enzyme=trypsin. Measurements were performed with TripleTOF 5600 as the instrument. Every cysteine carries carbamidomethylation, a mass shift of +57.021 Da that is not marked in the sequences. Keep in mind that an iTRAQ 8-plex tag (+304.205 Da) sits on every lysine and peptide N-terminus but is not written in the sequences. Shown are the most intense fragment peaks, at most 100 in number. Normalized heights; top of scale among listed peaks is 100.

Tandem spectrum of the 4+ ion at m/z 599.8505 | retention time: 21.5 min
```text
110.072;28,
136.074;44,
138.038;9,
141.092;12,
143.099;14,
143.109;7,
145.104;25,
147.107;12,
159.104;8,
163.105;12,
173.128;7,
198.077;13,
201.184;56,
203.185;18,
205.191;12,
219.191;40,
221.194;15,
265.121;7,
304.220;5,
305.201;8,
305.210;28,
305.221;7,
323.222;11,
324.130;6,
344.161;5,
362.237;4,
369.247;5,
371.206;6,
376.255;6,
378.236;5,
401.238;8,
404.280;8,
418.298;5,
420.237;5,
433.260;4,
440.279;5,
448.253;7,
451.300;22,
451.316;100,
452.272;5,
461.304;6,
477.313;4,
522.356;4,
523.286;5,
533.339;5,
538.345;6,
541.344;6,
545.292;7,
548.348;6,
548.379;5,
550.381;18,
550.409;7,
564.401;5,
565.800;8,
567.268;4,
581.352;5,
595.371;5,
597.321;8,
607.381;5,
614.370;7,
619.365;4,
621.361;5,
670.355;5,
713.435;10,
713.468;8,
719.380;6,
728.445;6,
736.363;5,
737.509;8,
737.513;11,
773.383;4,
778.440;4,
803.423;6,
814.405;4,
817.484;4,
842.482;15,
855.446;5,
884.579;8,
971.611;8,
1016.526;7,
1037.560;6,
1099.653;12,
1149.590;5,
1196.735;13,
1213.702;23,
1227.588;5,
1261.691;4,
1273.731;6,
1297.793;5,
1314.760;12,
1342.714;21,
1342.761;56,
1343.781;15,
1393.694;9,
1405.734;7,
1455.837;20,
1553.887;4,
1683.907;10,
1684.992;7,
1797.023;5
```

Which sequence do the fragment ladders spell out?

Precursor at m/z 599.8505 and 4+, hence neutral mass 2395.373 Da.

y series, read from the C-terminus, starting from water plus a proton (19.018):
y1 451.316: +432.298 = K(+304.21)
y2 550.381: +99.065 = V
y4 842.482: +292.101 = perhaps E + Y (order unknown)
What remains between the final y ion and the whole peptide (MH+)? 1553.90 = a gap, left open

b ladder as read from the N-terminus, with a proton (1.007) as the base:
b1 737.513: +736.506 = K(+304.21) with the terminal +304.21
b2 884.579: +147.066 = F
b3 971.611: +87.032 = S
b4 1099.653: +128.042 = Q
b5 1213.702: +114.049 = N
b6 1342.761: +129.059 = E
b7 1455.837: +113.076 = L/I

Across the two ladders, b 1455.837 to the complement of y 842.482: 99.07 = V

Combined: KFSQNELV{292.101}VK. These steps give only the mass of each gap. Read L as L or I.

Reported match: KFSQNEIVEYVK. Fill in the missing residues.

Gap 292.101 -> EY (292.106)
Peptide mass: 2395.388 Da (calculated).

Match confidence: secure
Labelled peaks:
y1 451.32
y2 550.38
y4 842.48
b1 737.51
b2 884.58
b3 971.61
b4 1099.65
b5 1213.70
b6 1342.76
b7 1455.84
b3-H2O++ 477.31
b4-H2O++ 541.34
a6 1314.76
Y immonium 136.07
tag ion 305.21